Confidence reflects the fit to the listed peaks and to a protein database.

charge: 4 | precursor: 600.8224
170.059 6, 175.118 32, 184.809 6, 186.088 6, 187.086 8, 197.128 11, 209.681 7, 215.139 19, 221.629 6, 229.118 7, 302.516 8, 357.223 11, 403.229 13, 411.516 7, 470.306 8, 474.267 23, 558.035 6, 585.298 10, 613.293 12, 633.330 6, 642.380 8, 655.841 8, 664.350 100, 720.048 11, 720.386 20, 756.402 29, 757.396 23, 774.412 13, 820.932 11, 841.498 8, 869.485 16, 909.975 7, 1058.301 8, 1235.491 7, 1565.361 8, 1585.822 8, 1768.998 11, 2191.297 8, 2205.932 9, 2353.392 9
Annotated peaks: 175.118 [y1+], 215.139 [a2+], 229.118 [internal DI], 403.229 [y3+], 474.267 [y4+], 585.298 [y5-NH3+], 613.293 [internal PTREE], 633.330 [y15+++], 655.841 [y11-NH3++], 664.350 [y11++], 720.048 [y17+++], 720.386 [y17+++ 13C], 756.402 [b6-H2O+], 757.396 [y12++], 774.412 [b6+], 869.485 [b7-H2O+]
Rank 1: EIFLRDIWPTREEIQAVER (90%)
Formula: C108H170N30O32
Calculated mass: 2399.2597 Da
Error: +0.3 ppm
Explained intensity: 64%
Backbone bonds with an ion: 8 of 18
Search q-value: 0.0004
Taxon: Sparus aurata
Order not fixed by the main ion series: E1-I2, F3-L4, R5-D6, P9-Q15, V17-E18

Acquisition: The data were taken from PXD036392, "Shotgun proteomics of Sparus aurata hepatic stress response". The biological material was derived from Sparus aurata. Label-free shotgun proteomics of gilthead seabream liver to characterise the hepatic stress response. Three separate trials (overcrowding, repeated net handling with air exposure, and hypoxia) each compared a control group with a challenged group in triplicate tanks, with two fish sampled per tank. Liver proteins extracted in urea/thiourea/CHAPS, cleaned up, SP3 digestion with Trypsin/LysC; 500 ng peptides on nanoLC (50 cm C18 EASY-Spray) coupled to Q Exactive, positive-mode DDA top-10 HCD, label-free. Sample details: material: liver; trial: overcrowding; time: 54 days. Proteolytic enzyme: trypsin. Measured on Q Exactive.